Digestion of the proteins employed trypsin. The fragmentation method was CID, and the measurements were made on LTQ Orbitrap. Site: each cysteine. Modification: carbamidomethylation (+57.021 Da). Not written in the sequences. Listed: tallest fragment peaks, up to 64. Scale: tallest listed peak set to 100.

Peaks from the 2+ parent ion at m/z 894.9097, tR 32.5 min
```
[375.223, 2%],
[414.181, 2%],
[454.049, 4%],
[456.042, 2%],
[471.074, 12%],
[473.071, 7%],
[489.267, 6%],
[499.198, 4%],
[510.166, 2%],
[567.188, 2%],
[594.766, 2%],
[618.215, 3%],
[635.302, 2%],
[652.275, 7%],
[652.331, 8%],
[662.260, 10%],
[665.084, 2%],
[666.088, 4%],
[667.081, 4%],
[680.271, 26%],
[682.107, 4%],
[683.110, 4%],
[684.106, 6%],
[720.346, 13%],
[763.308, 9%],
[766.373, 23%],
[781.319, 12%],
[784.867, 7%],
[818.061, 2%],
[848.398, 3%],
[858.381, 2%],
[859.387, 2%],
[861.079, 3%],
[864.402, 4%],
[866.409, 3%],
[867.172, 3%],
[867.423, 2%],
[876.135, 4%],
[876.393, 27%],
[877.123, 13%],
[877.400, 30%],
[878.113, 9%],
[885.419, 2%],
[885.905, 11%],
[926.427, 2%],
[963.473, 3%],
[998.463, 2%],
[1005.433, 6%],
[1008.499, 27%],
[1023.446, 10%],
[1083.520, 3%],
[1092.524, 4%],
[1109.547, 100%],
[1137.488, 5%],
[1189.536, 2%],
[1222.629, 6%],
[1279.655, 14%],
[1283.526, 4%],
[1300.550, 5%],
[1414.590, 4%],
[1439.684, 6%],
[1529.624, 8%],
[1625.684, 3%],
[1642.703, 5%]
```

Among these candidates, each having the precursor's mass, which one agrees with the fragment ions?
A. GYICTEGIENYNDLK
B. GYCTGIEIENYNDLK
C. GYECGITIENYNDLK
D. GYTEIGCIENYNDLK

Candidate C: GYECGITIENYNDLK. The counts of b and y ions that match are 14 for A, 15 for B, 21 for C and 14 for D.

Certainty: 99%
Peak identities: 1109.547 -> y9; 877.400 -> y7-H2O; 876.393 -> b8-H2O; 1008.499 -> y8; 680.271 -> b6; 766.373 -> y6; 1279.655 -> y11; 720.346 -> y12^2; 781.319 -> b7; 885.905 -> prec-H2O^2; 1023.446 -> b9; 662.260 -> b6-H2O; 763.308 -> b7-H2O; 1529.624 -> b13; 652.331 -> y5; 784.867 -> y13^2; 652.275 -> a6; 1222.629 -> y10; 489.267 -> y4; 1005.433 -> b9-H2O; 1439.684 -> y12; 1300.550 -> b11; 1642.703 -> b14; 1137.488 -> b10; 1092.524 -> y9-NH3; 1414.590 -> b12; 1283.526 -> b11-NH3; 1625.684 -> b14-NH3; 510.166 -> b4; 567.188 -> b5; 635.302 -> y5-NH3; 375.223 -> y3